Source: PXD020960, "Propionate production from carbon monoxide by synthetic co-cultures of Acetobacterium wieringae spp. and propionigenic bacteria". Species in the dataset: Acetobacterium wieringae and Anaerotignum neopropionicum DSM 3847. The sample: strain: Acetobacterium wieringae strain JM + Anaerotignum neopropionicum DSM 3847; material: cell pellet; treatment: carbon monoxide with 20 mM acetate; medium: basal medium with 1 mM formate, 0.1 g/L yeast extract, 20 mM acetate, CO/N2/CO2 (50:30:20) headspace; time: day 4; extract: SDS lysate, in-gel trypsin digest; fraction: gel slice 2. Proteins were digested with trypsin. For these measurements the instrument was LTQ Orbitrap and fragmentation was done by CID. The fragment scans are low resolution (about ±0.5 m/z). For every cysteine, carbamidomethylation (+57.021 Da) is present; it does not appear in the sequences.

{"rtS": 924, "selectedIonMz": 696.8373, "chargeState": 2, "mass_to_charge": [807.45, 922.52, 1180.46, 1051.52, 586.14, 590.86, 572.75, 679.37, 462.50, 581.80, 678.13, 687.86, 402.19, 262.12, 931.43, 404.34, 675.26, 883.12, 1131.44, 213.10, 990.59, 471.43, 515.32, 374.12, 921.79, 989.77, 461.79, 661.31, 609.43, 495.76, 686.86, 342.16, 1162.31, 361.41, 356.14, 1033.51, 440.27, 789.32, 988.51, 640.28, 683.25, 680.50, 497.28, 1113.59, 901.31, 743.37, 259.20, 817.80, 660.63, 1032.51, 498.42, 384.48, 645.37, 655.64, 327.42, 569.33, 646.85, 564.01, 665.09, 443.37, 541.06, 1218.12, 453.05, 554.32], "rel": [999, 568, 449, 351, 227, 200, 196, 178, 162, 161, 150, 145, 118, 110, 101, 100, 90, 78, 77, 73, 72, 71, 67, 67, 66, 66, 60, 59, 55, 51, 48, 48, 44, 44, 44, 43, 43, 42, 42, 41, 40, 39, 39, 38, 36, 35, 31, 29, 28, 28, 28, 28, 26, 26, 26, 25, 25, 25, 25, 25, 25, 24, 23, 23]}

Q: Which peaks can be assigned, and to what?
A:
y2: 262.12
y3: 361.41
y4: 462.50
y5: 609.43
y7: 807.45
y7++: 404.34
y8: 922.52
y8++: 461.79
y9: 1051.52
y10: 1180.46
y10++: 590.86
b2: 213.10
b3: 342.16
b4: 471.43
b5: 586.14
b6: 683.25
b8: 931.43
b9: 1032.51
b10: 1131.44
y7-H2O: 789.32
y9-H2O: 1033.51
y10-H2O++: 581.80
b10-H2O: 1113.59
a4: 443.37
precursor-H2O++: 687.86

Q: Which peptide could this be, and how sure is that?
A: LVEEDPTM[Oxidation]TVSR
Estimated probability: 0.99

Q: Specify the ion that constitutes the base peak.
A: Peak m/z 807.45 -> y7: the last 7 residues (PTMTVSR), charge 1+.

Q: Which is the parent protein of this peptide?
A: Elongation factor G (fusA_1, A0A1F2PGU8, Acetobacterium wieringae), residues 425 to 436 (not unique: other genes encoding it, 1).

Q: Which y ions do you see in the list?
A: y2, y3, y4, y5, y7, y8, y9 and y10.

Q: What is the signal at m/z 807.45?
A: m/z 807.45 is labelled y7, which refers to the last 7 residues (PTMTVSR), charge 1+.